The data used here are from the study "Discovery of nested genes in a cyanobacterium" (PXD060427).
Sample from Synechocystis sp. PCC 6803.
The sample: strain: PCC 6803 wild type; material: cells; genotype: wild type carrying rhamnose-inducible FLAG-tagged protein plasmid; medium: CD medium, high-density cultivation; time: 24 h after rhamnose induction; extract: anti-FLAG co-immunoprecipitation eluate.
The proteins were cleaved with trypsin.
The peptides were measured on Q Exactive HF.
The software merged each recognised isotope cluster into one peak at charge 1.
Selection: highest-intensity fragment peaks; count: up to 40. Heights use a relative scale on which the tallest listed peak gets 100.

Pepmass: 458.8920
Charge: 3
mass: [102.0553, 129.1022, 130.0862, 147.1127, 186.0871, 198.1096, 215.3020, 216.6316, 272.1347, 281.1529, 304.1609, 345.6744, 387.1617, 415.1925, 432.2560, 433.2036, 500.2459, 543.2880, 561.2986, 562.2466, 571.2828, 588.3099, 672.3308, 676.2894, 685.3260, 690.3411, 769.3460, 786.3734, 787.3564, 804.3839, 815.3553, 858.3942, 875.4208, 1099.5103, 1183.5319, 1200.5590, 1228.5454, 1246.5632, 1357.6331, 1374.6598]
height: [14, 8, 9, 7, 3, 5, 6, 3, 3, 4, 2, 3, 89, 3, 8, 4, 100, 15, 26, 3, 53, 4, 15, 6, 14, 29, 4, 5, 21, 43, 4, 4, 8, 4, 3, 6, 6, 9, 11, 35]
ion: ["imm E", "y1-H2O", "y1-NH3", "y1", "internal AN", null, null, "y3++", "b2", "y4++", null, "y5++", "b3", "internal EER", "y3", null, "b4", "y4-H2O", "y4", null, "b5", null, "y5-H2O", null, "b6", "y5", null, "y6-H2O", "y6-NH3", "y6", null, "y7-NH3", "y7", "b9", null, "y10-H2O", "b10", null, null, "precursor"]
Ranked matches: {"RDDLANEEREK": "very strong"}
Mods: none | Formula: C54H91N19O23 | Error: +0.5 ppm | Matched intensity: 90% | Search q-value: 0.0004 | Organism: Synechocystis sp. | Measured neutral mass: 1373.654 Da | Order not fixed by the main ion series: R1-D2